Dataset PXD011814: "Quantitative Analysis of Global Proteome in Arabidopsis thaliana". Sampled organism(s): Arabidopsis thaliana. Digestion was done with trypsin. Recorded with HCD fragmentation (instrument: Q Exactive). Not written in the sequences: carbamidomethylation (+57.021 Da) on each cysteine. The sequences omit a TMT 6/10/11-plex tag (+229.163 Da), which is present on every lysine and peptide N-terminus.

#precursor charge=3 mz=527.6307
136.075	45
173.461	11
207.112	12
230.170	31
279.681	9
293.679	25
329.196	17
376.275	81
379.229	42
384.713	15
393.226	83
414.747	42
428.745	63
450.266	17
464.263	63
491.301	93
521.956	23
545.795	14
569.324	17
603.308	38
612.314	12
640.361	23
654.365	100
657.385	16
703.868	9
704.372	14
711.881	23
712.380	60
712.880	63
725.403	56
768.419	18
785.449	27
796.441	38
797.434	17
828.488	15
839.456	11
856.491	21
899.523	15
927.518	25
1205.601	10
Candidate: RAEAQAAYDK (confidence 99%)
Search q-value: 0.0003 | Measured neutral mass: 1579.870 Da | Stretches of unproven order: R1-E3
Fragment assignments: {"136.075": "imm(Y)", "230.170": "cleaved tag", "293.679": "b3^2+", "329.196": "b4^2+", "376.275": "y1", "384.713": "b5-17^2+", "393.226": "b5^2+", "428.745": "b6^2+", "464.263": "b7^2+", "491.301": "y2", "521.956": "p-17^3+", "545.795": "b8^2+", "569.324": "b3-17", "603.308": "b9^2+", "640.361": "b4-17", "654.365": "y3", "657.385": "b4", "725.403": "y4", "768.419": "b5-17", "785.449": "b5", "796.441": "y5", "839.456": "b6-17", "899.523": "a7", "927.518": "b7", "1205.601": "b9"}